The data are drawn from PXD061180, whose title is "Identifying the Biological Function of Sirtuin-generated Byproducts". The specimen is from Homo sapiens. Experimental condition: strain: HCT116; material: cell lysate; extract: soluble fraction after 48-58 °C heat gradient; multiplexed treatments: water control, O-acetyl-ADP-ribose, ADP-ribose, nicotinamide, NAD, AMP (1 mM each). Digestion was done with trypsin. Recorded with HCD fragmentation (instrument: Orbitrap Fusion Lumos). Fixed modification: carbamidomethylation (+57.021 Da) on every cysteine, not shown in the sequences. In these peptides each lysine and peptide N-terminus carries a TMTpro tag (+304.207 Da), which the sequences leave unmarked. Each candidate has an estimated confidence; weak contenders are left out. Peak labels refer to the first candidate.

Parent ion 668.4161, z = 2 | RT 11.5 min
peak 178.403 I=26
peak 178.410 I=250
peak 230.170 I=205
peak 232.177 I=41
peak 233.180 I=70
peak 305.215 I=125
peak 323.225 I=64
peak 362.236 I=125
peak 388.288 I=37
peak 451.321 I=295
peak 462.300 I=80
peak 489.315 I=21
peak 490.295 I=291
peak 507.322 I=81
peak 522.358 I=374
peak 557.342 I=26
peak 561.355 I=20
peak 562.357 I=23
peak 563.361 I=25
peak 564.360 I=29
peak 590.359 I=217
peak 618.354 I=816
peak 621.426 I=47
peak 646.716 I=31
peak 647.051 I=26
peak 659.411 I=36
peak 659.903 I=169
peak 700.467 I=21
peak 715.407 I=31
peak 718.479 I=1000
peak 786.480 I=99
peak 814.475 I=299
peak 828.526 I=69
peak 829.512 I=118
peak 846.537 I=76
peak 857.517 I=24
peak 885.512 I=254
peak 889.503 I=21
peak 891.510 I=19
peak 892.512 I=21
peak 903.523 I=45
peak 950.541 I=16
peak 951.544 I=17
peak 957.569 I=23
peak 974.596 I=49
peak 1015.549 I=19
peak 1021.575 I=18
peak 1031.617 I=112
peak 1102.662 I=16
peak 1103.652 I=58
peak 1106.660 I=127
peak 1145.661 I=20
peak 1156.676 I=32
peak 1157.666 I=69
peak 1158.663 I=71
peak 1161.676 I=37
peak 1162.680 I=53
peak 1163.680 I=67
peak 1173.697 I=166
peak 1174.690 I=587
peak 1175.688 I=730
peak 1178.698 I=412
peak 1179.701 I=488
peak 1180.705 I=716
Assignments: 451.321 y1 | 522.358 y2 | 621.426 y3 | 718.479 y4 | 846.537 y5 | 974.596 y6 | 362.236 b1 | 490.295 b2 | 618.354 b3 | 715.407 b4 | 814.475 b5 | 885.512 b6 | 700.467 y4-H2O | 829.512 y5-NH3 | 957.569 y6-NH3 | 462.300 a2 | 590.359 a3 | 786.480 a5 | 857.517 a6 | 659.411 p-H2O 2+ | 659.903 p-NH3 2+ | 305.215 cleaved tag
Matches: {"GQQPVAK": 0.99}
Modifications: only the fixed ones
Formula: C47[13C]14H104N12[15N]4O16
Calculated monoisotopic mass: 1334.8167 Da
Precursor mass error: +0.7 ppm
Explained intensity: 48%
Bonds covered: 6 of 6
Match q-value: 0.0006
Taxon: Homo sapiens
Neutral mass: 1334.818 Da
Residues whose order the peaks leave open: none